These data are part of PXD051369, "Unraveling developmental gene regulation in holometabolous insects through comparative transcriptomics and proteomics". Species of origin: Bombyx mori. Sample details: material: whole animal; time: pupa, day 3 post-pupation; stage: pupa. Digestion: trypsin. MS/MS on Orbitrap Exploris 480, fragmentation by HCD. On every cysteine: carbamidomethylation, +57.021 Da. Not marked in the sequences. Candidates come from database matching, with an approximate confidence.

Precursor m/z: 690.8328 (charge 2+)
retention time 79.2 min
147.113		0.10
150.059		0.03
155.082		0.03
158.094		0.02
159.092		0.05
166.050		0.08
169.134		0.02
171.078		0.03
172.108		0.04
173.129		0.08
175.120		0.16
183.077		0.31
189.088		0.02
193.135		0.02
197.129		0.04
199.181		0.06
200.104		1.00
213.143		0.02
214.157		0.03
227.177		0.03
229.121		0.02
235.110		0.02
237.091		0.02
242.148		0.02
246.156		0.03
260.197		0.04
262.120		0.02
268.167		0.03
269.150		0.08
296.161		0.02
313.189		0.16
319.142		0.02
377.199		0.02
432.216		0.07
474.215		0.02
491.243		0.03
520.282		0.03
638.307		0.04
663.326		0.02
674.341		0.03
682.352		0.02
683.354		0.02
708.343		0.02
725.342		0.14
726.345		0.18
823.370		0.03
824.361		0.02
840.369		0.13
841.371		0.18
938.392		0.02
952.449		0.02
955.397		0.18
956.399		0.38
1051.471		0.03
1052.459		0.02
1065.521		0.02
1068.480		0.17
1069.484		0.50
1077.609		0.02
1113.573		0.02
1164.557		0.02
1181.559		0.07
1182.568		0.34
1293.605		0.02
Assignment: AQILDDSFNMAR
Confidence: confident
Competing matches: none found
PTMs: none; Calculated monoisotopic mass: 1379.6503 Da; Precursor mass error: +0.5 ppm; Share of listed intensity explained: 50%; Bond coverage: 10 of 11; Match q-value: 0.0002; Observed mass: 1379.651 Da; Order not fixed by the main ion series: A1-Q2
Fragment annotation: y1-17 (158.094), a2 (172.108), y1 (175.120), b2-17 (183.077), internal IL-28 (199.181), b2 (200.104), internal QI-28 (214.157), internal IL (227.177), internal SF (235.110), internal QI (242.148), y2 (246.156), internal FN (262.120), b3-17 (296.161), b3 (313.189), y3 (377.199), y4-17 (474.215), y4 (491.243), y5 (638.307), y6 (725.342), y7 (840.369), y8 (955.397), y9 (1068.480), y10 (1181.559)